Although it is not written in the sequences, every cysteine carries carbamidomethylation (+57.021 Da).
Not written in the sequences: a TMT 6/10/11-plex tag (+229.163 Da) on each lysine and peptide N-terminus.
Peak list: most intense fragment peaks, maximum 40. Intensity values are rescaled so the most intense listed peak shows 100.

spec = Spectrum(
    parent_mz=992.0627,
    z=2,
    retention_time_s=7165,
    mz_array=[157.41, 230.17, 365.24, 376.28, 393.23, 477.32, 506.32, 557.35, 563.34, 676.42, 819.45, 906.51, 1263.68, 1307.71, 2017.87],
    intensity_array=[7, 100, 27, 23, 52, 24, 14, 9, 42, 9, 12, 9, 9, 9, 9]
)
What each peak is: y1 +K (376.28) | y2 +T (477.32) | y9 (1307.71) | b1 +Y (393.23) | b2 +I (506.32) | b3 +G (563.34) | b4 +I (676.42) | b6 +TE (906.51) | a1 (365.24) | cleaved tag (230.17)
Interpretation: YIGITELENMLTK [99%]
Calculated monoisotopic mass: 1982.1164 Da; Mass error: -2.8 ppm; Cleavages seen: 7 of 12; Precursor neutral mass: 1982.111 Da; Stretches of unproven order: T5-E6, L7-L11

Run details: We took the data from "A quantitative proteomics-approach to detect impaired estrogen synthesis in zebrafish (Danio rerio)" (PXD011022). Species sampled: Danio rerio. Sample conditions: material: liver; time: 21 days exposure. Digestion protease: trypsin. Acquired on Q Exactive.